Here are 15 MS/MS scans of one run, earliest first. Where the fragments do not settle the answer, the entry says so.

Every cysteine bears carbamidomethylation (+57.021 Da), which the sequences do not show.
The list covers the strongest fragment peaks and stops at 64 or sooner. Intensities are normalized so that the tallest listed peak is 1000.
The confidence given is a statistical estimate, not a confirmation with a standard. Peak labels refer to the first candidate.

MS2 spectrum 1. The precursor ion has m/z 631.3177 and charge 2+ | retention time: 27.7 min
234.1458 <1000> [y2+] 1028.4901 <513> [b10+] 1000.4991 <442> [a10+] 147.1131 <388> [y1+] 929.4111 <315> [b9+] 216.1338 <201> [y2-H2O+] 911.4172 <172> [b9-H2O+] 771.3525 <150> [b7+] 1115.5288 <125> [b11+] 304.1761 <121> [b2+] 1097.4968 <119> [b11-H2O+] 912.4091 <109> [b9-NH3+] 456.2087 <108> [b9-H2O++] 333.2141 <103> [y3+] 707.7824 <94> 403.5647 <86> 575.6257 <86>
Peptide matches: {"FRGHGSEASVSK": "probable"}
PTMs: none
Precursor mass error: -0.2 ppm
Bond coverage: 5 of 11
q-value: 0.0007

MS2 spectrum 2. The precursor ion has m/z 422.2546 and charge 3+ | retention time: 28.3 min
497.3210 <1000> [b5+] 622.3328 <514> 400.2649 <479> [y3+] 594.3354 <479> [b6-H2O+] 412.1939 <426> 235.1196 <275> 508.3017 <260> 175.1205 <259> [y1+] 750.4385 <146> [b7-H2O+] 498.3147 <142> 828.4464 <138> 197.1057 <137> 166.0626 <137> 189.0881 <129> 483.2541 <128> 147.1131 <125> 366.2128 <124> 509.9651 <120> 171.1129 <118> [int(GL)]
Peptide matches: {"LRGLGDRPKPR": "favoured"}

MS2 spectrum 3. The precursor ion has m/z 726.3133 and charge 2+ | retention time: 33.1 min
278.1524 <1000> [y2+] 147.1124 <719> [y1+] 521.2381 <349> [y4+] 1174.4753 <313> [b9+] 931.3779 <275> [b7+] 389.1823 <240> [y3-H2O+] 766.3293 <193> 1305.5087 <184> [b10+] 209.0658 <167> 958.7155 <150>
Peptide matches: {"EDETRYHNEMK": "probable"}
PTMs: none
Precursor mass error: -1.8 ppm
Bond coverage: 3 of 10
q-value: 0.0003

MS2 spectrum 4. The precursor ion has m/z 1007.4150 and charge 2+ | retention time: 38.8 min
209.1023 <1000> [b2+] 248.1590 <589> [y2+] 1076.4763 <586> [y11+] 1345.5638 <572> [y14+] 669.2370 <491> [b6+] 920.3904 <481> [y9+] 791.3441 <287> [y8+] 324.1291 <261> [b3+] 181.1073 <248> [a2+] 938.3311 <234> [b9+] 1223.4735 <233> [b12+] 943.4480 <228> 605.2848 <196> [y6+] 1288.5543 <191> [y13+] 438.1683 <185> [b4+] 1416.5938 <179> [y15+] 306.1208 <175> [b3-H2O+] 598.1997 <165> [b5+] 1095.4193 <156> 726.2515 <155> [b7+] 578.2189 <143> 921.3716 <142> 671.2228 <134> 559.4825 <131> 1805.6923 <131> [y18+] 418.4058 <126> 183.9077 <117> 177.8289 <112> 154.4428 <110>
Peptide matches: {"HADNCAGPDGVEGENGGETK": "secure"}
PTMs: only the fixed ones
Precursor mass error: +1.2 ppm
Bond coverage: 11 of 19
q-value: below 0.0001

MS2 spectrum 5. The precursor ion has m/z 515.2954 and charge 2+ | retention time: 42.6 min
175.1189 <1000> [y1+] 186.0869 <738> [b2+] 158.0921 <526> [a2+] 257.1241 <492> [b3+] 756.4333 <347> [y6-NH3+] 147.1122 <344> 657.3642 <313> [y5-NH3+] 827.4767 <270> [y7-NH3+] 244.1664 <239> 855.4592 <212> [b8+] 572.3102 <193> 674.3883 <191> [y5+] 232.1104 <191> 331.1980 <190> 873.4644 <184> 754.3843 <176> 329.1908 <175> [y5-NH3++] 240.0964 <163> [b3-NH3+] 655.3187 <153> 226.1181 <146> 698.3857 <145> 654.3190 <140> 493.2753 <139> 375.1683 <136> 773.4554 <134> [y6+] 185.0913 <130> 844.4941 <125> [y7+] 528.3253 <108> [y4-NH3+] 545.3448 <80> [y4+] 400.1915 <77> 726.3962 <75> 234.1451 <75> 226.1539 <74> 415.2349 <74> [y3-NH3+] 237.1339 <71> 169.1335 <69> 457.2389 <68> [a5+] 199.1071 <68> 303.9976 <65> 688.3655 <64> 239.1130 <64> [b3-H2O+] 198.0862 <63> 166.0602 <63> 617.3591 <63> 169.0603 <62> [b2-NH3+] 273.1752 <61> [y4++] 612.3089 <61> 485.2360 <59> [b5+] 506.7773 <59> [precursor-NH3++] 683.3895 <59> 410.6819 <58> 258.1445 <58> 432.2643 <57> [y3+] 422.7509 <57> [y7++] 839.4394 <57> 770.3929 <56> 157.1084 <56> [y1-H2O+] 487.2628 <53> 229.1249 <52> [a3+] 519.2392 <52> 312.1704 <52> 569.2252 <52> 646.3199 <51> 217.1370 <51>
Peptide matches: {"NAAVELTRR": "secure"}
PTMs: none
Precursor mass error: +3.5 ppm
Bond coverage: 6 of 8
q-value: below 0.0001

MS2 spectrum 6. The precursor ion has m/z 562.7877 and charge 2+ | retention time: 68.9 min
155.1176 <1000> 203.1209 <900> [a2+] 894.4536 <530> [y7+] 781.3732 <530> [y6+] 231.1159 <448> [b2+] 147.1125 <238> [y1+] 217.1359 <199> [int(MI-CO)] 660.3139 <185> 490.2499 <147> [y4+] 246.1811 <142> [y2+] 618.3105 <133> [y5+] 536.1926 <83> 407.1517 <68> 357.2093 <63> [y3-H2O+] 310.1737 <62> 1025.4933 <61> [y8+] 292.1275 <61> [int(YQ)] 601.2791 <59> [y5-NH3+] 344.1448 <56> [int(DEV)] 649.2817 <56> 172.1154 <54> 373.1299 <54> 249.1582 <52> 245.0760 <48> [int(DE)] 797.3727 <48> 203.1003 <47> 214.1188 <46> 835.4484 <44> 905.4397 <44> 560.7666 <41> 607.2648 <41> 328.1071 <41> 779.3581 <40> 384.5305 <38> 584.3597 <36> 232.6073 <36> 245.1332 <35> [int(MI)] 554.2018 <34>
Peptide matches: {"VMIYQDEVK": "secure"}
PTMs: none
Precursor mass error: +2.2 ppm
Bond coverage: 7 of 8
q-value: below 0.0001

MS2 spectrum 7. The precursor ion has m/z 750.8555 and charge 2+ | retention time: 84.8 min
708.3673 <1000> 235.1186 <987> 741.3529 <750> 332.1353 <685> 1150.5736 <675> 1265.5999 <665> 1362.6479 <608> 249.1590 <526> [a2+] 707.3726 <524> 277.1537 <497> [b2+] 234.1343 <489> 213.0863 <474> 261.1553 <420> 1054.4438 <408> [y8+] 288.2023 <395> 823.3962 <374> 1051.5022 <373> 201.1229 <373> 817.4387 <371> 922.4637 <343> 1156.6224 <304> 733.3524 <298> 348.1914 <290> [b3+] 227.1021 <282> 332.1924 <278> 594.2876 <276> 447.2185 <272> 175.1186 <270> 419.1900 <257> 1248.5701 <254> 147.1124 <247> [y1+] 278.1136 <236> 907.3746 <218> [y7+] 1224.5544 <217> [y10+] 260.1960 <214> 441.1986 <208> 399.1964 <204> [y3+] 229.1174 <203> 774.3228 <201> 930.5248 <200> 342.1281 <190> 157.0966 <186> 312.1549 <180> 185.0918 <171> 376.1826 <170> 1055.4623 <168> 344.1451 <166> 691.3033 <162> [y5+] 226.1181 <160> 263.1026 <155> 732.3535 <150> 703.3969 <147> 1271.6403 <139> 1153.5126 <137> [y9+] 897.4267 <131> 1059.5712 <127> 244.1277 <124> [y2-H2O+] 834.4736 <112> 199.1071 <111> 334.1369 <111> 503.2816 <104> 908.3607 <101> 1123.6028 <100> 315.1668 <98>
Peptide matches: {"LYAVFTDYEHDK": "secure"}
PTMs: none
Precursor mass error: +2.1 ppm
Bond coverage: 7 of 11
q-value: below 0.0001
Probable co-eluting peptide: HPDVEVDGFSELR (2+), giving y1+ at 175.1186, b2+ at 235.1186, y2+ at 288.2023, y6+ at 708.3673, y7+ at 823.3962, y8+ at 922.4637, y9+ at 1051.5022, y10+ at 1150.5736, y11+ at 1265.5999, y12+ at 1362.6479

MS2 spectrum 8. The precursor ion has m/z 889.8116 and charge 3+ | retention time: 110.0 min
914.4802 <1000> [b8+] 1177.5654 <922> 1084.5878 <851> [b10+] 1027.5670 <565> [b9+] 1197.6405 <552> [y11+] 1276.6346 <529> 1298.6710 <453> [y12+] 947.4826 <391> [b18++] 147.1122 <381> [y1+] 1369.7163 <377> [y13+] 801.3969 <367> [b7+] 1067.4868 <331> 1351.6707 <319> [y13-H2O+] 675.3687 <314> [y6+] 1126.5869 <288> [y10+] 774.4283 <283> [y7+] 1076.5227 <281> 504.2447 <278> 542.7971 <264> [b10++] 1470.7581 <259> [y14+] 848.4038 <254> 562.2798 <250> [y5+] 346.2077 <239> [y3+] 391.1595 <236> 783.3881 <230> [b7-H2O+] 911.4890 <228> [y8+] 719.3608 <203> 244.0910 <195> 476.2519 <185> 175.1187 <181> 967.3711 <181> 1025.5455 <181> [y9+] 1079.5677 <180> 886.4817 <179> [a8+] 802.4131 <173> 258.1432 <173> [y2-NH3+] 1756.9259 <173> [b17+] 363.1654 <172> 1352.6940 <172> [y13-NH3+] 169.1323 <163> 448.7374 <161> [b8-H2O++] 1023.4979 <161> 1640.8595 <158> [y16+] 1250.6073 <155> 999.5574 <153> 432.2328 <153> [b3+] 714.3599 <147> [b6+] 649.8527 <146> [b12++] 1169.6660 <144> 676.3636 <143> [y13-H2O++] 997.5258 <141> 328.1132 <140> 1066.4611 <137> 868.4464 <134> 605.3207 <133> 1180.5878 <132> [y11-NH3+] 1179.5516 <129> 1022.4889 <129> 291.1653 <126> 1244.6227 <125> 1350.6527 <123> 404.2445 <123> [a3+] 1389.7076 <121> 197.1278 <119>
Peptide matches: {"RQFPNASLIGLTATATNHVLTDAQK": "secure"}
PTMs: none
Precursor mass error: -0.4 ppm
Bond coverage: 18 of 24
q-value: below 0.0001

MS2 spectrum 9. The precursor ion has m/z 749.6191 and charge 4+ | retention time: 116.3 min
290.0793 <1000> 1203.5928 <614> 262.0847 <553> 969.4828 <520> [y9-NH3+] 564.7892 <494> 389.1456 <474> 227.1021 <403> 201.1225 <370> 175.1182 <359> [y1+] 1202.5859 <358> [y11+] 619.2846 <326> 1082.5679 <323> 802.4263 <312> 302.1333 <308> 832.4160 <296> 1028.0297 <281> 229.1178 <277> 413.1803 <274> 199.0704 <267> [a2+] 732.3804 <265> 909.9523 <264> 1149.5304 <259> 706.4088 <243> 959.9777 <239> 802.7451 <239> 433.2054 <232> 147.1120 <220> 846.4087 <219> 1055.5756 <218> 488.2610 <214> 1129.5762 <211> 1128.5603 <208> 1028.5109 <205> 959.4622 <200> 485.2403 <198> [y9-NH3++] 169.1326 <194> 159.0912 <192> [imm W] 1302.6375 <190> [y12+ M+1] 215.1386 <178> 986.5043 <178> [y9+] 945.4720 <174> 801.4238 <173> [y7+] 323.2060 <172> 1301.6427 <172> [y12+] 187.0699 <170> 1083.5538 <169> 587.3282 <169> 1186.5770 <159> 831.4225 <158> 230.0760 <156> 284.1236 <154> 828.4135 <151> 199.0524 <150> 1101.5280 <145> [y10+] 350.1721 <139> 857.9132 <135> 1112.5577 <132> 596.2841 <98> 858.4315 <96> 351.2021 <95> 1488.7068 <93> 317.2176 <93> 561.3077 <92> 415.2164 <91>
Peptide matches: {"(pyro)-QDVNITVANGSSLPEWVTDNAGTLHFAR": "uncertain"}

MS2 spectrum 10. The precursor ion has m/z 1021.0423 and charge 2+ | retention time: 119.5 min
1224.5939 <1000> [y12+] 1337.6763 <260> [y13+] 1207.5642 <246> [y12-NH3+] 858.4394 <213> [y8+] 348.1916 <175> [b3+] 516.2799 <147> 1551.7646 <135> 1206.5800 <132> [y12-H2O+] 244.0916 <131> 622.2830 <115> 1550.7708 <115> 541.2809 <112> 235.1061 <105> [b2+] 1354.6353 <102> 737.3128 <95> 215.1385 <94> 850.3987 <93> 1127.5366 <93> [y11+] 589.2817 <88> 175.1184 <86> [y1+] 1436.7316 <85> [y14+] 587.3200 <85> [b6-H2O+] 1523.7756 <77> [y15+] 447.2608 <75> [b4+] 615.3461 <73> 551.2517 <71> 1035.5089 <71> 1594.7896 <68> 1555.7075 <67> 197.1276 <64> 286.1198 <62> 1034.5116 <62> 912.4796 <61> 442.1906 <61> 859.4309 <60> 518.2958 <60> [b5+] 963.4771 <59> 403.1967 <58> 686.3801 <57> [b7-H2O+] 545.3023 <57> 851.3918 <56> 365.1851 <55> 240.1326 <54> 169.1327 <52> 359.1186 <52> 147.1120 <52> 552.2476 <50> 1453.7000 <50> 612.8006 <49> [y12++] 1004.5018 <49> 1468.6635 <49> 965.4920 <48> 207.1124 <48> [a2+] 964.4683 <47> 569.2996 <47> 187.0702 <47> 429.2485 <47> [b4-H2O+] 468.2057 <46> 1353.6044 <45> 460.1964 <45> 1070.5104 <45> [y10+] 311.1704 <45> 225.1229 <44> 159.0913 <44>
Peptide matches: {"SFLVASVLPGPDGNINSPTR": "secure"}
PTMs: none
Precursor mass error: +3.0 ppm
Bond coverage: 11 of 19
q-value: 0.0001

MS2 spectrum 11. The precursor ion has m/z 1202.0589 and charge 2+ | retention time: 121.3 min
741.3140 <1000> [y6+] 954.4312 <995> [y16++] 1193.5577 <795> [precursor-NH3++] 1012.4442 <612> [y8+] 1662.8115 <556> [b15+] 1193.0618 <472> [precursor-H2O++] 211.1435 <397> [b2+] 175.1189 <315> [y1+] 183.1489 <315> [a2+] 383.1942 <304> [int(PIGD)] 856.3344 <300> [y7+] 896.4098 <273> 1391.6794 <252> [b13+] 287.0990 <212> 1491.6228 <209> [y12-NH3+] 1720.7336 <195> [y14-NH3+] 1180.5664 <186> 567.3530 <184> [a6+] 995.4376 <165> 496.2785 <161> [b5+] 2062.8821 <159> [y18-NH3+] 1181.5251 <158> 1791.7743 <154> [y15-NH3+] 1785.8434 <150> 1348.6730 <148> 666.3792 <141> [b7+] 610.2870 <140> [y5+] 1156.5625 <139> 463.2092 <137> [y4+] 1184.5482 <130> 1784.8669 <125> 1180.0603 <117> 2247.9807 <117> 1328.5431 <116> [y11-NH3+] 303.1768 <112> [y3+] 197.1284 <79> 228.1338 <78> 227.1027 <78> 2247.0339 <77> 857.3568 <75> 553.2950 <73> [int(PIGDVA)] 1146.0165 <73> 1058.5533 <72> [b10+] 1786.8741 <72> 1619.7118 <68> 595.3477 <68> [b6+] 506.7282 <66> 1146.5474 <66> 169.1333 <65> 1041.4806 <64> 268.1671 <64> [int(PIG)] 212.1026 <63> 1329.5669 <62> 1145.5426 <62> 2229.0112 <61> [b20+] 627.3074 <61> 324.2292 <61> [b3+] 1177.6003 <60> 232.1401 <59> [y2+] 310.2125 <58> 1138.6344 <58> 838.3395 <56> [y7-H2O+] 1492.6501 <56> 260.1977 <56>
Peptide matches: {"LPIGDVATQYFADRDMFCAGR": "secure"}
PTMs: only the fixed ones
Precursor mass error: -4.8 ppm
Bond coverage: 14 of 20
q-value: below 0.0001

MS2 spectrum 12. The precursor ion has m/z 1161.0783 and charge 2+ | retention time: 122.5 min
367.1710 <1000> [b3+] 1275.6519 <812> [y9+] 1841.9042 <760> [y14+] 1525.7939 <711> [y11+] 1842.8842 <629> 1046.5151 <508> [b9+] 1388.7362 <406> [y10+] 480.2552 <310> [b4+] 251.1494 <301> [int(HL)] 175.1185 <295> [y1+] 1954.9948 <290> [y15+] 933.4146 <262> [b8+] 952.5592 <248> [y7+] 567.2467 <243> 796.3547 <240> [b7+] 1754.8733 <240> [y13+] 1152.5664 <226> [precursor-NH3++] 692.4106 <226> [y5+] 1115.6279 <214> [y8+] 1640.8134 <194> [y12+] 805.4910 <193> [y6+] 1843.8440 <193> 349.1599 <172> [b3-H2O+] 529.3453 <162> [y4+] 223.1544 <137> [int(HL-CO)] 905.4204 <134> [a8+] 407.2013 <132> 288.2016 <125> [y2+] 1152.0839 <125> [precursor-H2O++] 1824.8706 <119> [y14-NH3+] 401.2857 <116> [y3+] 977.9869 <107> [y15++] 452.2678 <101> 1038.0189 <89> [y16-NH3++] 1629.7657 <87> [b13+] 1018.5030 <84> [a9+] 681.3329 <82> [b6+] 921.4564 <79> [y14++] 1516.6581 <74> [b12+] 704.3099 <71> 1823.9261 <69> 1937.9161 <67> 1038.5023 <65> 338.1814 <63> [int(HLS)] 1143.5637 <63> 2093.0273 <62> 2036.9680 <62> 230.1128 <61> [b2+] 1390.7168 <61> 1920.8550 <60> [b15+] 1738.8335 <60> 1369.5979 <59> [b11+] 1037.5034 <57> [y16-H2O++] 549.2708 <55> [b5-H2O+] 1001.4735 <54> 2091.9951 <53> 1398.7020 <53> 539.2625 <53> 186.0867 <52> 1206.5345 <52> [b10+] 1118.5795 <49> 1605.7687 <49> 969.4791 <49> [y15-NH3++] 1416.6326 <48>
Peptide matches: {"TQHLSNDHICYFLYQILR": "secure"}
PTMs: only the fixed ones
Precursor mass error: -0.1 ppm
Bond coverage: 16 of 17
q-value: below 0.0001

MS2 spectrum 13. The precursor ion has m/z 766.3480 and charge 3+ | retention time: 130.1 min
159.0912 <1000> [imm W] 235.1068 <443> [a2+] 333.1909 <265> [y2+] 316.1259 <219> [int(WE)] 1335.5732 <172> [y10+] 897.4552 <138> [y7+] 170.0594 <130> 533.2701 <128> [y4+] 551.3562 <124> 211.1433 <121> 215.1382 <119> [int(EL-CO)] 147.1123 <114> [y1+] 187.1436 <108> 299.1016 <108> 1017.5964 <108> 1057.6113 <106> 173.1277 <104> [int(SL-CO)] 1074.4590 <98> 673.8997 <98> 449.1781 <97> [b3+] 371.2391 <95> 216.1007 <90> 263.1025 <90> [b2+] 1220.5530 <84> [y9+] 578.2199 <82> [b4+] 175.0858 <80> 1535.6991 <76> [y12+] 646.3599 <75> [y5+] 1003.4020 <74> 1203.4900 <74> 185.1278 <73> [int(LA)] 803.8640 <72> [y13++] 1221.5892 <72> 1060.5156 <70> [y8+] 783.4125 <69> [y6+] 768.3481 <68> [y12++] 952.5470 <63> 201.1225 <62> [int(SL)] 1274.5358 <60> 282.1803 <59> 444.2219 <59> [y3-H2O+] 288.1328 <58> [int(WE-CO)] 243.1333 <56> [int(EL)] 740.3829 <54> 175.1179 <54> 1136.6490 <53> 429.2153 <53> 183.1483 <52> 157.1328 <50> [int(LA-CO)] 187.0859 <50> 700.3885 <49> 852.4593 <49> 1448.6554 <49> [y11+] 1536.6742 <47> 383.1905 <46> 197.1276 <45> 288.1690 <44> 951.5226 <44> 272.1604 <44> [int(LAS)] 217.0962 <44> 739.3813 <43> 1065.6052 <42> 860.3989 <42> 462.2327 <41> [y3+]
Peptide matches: {"DFWELASLDCYNHLAEWK": "secure"}
PTMs: only the fixed ones
Precursor mass error: -1.6 ppm
Bond coverage: 16 of 17
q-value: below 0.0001

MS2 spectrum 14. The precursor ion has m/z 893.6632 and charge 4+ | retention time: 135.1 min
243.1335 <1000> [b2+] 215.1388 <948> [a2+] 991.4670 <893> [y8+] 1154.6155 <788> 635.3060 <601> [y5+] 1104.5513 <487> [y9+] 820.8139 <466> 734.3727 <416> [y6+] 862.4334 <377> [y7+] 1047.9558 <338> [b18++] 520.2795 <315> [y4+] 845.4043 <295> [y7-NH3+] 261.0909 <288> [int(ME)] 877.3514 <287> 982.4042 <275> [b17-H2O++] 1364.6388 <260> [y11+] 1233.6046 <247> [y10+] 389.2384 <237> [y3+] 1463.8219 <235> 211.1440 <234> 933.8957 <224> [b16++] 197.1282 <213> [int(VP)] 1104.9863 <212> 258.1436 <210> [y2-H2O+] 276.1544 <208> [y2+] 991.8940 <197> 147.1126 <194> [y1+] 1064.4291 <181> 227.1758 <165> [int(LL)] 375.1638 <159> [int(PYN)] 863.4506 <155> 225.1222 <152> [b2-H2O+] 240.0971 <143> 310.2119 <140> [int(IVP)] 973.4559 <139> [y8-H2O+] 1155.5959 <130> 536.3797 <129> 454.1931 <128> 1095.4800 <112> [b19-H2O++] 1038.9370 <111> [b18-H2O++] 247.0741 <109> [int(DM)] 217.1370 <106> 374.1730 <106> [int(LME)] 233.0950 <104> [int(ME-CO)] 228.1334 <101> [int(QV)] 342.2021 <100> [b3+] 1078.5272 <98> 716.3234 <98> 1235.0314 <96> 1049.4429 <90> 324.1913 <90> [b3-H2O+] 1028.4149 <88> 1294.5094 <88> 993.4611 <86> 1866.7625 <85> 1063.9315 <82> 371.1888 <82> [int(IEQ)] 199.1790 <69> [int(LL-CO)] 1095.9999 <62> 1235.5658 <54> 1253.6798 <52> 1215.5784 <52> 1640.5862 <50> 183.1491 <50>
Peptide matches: {"EIVPYNMAHNAEHEACDLLMEIEQVDMLEK": "secure"}
PTMs: only the fixed ones
Precursor mass error: +2.7 ppm
Bond coverage: 15 of 29
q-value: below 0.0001

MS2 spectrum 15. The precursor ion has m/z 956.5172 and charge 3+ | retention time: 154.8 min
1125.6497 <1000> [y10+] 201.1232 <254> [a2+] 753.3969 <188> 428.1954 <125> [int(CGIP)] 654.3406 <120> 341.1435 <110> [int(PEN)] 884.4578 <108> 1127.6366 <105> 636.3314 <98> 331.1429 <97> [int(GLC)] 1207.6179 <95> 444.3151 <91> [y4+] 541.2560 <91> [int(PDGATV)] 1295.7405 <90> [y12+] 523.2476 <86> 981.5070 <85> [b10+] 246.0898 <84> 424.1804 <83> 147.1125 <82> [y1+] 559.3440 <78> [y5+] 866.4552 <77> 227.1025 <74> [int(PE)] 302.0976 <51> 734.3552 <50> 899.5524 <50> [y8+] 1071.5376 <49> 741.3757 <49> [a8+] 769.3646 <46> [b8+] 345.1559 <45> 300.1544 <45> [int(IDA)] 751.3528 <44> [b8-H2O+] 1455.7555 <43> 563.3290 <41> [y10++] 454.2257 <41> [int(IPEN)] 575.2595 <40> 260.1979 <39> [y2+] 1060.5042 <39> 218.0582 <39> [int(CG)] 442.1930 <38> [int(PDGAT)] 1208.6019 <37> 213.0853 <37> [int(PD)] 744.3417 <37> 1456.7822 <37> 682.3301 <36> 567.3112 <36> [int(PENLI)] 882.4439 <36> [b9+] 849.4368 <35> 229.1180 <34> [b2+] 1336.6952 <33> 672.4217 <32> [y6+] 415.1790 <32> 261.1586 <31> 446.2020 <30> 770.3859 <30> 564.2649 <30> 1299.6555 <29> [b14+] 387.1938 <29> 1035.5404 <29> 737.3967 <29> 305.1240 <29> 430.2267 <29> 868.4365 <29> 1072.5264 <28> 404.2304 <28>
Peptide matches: {"DIPDGATVLVGGFGLCGIPENLIDALLK": "probable"}
PTMs: only the fixed ones
Precursor mass error: +5.1 ppm
Bond coverage: 13 of 27
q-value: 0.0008

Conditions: Sample: Homo sapiens. Sample conditions: material: primary meningeal cells; extract: tryptic digest, total proteome. Peptides were produced with trypsin as the protease. Acquisition instrument: Q Exactive HF.